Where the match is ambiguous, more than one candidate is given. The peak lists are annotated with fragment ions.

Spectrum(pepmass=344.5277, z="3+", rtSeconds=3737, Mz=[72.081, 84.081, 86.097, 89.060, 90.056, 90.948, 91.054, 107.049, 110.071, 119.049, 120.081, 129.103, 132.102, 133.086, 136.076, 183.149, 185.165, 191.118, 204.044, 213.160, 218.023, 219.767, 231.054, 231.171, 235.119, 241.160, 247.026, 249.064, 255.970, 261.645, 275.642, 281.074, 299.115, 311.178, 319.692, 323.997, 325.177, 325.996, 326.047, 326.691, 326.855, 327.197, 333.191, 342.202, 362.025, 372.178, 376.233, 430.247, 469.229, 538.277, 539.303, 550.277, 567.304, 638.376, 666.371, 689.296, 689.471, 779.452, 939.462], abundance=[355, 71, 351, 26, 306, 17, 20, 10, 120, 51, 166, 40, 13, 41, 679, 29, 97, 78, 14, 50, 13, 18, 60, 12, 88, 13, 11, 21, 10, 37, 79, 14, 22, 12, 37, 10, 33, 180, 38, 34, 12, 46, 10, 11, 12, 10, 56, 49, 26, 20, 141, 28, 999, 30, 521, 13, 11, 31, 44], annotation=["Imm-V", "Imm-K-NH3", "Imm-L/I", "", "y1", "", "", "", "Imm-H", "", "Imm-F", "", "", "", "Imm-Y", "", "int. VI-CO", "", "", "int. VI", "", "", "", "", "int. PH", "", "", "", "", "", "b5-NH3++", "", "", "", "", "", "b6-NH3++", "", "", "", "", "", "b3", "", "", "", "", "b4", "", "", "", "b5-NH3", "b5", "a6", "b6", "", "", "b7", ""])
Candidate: KGFPHVIYA (confidence 99%)
Modifications: none
Calculated monoisotopic mass: 1030.5600 Da
Error: +1.2 ppm
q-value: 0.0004
Order not shown by the fragments: K1-F3

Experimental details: The analysed material came from Homo sapiens. The sample: extract: MHC class I immunoprecipitated peptides. Digestion enzyme: none used. MS used: orbitrap.